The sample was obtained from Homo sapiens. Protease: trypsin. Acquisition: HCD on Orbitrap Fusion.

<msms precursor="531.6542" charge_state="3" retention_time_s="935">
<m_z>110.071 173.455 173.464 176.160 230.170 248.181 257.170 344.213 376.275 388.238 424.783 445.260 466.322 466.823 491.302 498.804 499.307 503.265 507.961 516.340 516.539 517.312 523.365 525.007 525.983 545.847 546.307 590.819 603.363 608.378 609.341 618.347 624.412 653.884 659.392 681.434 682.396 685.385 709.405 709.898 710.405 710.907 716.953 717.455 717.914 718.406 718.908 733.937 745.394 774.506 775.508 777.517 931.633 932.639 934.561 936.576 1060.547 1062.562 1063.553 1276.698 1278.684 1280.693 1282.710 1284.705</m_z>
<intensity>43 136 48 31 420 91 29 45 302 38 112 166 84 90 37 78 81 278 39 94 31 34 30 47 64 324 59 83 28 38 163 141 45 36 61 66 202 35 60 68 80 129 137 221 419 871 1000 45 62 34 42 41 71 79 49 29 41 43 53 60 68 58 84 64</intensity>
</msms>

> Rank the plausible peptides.
(+229.16)-GTDLEK(+229.16)DK(+229.16) - confident, 99%

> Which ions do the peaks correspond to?
376.275 is y1; 491.302 is y2; 424.783 is y3^2; 545.847 is y5^2; 603.363 is y6^2; 653.884 is y7^2; 388.238 is b2; 503.265 is b3; 745.394 is b5; 609.341 is b7^2; 525.983 is parent-17^3; 230.170 is tag ion

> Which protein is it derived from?
Testis-expressed basic protein 1 (TSBP1, Q5SRN2), residues 280 to 287.

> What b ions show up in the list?
b2, b3, b5 and b7.

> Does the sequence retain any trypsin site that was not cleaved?
1 altogether: after K6.